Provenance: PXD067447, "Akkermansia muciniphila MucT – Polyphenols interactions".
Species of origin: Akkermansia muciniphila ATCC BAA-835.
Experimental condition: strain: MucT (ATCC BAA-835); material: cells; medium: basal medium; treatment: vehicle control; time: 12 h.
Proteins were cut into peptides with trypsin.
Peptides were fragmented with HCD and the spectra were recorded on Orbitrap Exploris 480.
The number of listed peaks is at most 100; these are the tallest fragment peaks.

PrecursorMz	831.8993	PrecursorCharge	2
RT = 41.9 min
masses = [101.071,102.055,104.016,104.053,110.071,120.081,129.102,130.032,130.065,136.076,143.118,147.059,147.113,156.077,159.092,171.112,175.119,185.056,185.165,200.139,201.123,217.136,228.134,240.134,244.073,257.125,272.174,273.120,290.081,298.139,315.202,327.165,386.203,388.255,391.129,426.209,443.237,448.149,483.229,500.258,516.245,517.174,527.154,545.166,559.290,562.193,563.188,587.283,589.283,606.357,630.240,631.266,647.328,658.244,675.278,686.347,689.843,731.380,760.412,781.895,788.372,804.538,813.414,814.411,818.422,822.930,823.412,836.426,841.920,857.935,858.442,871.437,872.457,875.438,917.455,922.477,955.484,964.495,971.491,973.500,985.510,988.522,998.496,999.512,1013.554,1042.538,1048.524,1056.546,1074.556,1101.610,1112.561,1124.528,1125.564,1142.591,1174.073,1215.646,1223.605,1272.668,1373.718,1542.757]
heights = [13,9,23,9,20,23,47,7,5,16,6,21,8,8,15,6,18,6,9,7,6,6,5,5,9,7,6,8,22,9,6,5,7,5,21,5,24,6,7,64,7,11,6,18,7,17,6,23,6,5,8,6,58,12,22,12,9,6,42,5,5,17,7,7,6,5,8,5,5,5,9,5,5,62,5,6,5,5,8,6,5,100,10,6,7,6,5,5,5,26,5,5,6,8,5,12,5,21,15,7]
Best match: C[+71.0371]DTGNILDIFGPGNR (medium)
Neutral mass: 1661.784 Da
Peak assignments: 120.08 immonium F, 147.06 a1, 175.12 y1, 200.14 int NI-CO, 228.13 int NI, 273.12 int TGN, 290.08 b2, 386.20 int TGNI, 391.13 b3, 426.21 y4-NH3, 443.24 y4, 448.15 b4, 483.23 y5-NH3, 500.26 y5, 545.17 b5-NH3, 562.19 b5, 647.33 y6, 675.28 b6, 760.41 y7, 875.44 y8, 971.49 y9-NH3, 988.52 y9, 1101.61 y10, 1215.65 y11, 1272.67 y12, 1373.72 y13